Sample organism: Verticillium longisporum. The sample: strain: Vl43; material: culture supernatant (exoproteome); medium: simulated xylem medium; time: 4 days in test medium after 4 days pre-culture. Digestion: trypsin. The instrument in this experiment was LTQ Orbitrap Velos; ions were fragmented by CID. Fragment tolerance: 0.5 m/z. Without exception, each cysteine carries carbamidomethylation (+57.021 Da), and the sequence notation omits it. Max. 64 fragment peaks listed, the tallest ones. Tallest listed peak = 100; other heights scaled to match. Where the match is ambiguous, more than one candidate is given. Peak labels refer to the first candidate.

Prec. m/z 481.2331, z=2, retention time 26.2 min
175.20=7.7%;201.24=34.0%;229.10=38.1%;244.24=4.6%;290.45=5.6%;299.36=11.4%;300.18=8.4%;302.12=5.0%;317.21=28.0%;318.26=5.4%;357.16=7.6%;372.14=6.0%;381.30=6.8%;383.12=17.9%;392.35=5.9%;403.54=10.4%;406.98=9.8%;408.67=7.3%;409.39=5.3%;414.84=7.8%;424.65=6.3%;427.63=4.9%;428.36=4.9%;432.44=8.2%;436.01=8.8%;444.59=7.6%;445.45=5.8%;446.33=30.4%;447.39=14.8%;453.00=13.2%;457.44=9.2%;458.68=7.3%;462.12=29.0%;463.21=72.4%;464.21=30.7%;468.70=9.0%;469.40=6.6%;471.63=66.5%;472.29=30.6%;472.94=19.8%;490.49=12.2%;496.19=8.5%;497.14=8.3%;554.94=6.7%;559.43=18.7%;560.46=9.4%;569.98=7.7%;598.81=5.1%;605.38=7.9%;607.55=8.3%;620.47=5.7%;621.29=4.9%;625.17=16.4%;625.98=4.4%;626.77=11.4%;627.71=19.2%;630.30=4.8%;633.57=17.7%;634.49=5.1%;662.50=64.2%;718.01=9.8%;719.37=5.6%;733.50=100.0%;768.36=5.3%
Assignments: 175.20: y1 | 290.45: y2 | 403.54: y3 | 490.49: y4 | 605.38: y5 | 662.50: y6 | 733.50: y7 | 229.10: b2 | 559.43: b6 | 201.24: a2
Top hit: DLAGDSLDR (confidence 0.99)
Elemental formula: C38H64N12O17
Monoisotopic mass: 960.4512 Da
Error: +0.4 ppm
Share of listed intensity explained: 30%
Bonds covered: 7 of 8
Observed mass: 960.452 Da